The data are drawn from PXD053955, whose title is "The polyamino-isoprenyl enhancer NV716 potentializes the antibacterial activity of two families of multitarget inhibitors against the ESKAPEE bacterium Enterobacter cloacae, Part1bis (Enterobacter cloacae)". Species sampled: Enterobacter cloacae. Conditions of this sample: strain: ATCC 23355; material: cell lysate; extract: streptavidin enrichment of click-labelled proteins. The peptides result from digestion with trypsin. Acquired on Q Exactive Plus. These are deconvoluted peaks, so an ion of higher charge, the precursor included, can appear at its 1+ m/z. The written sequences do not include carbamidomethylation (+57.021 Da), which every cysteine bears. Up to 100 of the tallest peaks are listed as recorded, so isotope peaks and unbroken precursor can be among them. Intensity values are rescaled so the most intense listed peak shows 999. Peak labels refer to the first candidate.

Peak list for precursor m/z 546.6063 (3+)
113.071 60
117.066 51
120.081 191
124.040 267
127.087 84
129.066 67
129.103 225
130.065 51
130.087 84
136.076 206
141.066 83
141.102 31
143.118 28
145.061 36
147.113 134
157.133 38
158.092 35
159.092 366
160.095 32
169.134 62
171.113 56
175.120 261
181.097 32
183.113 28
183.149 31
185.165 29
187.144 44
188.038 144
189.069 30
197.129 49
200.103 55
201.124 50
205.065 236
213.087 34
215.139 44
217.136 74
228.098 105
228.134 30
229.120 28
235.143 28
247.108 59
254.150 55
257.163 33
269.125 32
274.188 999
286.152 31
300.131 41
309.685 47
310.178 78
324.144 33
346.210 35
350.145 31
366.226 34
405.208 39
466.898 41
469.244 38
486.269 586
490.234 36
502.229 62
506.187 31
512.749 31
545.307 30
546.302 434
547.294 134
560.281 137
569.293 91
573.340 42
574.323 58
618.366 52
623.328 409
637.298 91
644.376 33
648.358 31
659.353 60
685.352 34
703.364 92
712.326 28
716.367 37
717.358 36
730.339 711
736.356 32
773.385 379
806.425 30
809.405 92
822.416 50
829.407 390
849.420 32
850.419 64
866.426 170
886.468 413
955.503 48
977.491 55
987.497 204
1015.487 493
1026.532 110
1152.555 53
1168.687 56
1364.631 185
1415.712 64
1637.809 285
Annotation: 158.092 y1-NH3; 159.092 immonium W; 160.095 immonium W M+1; 175.120 y1; 201.124 int DI-CO; 213.087 int PD; 229.120 int DI; 257.163 y2-NH3; 269.125 b2-NH3; 274.188 y2; 286.152 b2; 324.144 int WH; 350.145 int HPD; 405.208 y6++; 469.244 y4-NH3; 486.269 y4; 502.229 b4; 560.281 y9-NH3++; 623.328 y5; 712.326 b6-H2O; 730.339 b6; 809.405 y6; 829.407 b7; 987.497 a8; 1015.487 b8; 1152.555 b9; 1364.631 b11; 1637.809 prec
Best hit: ERTDIDVWHPDVR
Confidence in the match: firm
Modifications: none
Chemical formula: C71H108N22O23
Theoretical neutral mass: 1636.7958 Da
Explained intensity: 49%
Bond coverage: 8 of 12
Measured neutral mass: 1636.797 Da
Order not shown by the fragments: E1-R2, T3-D4, I5-D6, P10-D11